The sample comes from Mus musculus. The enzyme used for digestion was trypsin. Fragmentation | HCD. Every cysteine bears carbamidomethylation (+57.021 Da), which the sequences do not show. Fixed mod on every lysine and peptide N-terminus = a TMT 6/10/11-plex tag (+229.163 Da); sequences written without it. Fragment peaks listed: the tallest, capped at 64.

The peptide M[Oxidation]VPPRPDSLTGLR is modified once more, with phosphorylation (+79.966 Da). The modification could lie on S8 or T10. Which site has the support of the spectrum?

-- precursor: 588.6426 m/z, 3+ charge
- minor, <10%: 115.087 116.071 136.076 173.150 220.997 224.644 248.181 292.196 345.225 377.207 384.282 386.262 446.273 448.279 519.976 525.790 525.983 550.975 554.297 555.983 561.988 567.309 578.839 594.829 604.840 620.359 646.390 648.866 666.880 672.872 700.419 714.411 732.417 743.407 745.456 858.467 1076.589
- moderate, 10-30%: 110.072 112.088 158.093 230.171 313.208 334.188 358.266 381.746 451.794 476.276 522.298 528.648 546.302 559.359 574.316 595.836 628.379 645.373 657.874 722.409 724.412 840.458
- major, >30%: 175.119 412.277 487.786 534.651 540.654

What is seen for y4 at 446.273 and y5 at 559.359 fits S8 and does not fit T10. S8 carries the modification: M[Oxidation]VPPRPDS[Phospho]LTGLR.

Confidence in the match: confident
Peak labels:
112.088,imm R-NH3
158.093,y1-NH3
175.119,y1
230.171,whole tag
345.225,y3
377.207,b1
412.277,b2-CH4SO
446.273,y4
448.279,a2
476.276,b2
554.297,b8-H3PO4++
555.983,parent-H3PO4+++
559.359,y5
567.309,parent-CH4SO+++
595.836,y11-H3PO4++
628.379,y6-H3PO4
645.373,y12-H3PO4++
743.407,y7-H3PO4
840.458,y8-H3PO4